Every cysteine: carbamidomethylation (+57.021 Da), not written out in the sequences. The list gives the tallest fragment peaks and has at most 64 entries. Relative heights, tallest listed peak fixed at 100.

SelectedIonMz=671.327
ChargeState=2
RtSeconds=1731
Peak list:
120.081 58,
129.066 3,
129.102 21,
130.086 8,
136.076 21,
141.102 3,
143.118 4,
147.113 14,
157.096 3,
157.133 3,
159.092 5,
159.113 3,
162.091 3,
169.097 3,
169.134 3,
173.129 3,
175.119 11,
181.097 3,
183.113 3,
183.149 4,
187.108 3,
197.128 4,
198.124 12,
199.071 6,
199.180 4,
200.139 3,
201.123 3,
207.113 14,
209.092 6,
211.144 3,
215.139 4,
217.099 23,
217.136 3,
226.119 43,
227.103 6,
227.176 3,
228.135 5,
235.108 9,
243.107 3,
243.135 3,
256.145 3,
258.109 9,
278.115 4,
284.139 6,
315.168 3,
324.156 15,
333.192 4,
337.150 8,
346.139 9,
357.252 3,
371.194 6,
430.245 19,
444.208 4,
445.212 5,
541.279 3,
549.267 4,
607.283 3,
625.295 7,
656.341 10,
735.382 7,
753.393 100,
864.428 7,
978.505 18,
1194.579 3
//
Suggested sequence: FSEPQPPEPWK - very high, 99%
Chemical formula: C64H88N14O18 | Theoretical neutral mass: 1340.6401 Da | Bonds covered: 8 of 10 | Observed mass: 1340.639 Da
Ion assignments:
- 753.393: y6
- 120.081: Imm-F
- 226.119: internal PQ
- 217.099: b2-H2O
- 129.102: y1-H2O
- 430.245: y3
- 978.505: y8
- 324.156: internal PPE
- 147.113: y1
- 207.113: a2
- 198.124: internal PQ-CO
- 656.341: y5
- 346.139: b3-H2O
- 235.108: b2
- 130.086: y1-NH3
- 735.382: y6-H2O
- 864.428: y7-NH3
- 209.092: internal EP-H2O
- 227.103: internal EP
- 284.139: internal PW
- 159.092: Imm-W
- 549.267: internal PQPPE
- 333.192: y2
- 1194.579: y10
- 541.279: y4-H2O
- 256.145: internal PW-CO

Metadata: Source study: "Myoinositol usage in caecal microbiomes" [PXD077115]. Origin (species): Gallus gallus. Sample details: material: enrichment culture cell pellet from caecal digesta; treatment: 13C-labelled myo-inositol, 1 mM; dose: 1 mM; time: 8 hour incubation; medium: anaerobic minimal medium, 39 °C. Digestion was done with trypsin. How were the spectra acquired? On Q Exactive HF, using HCD.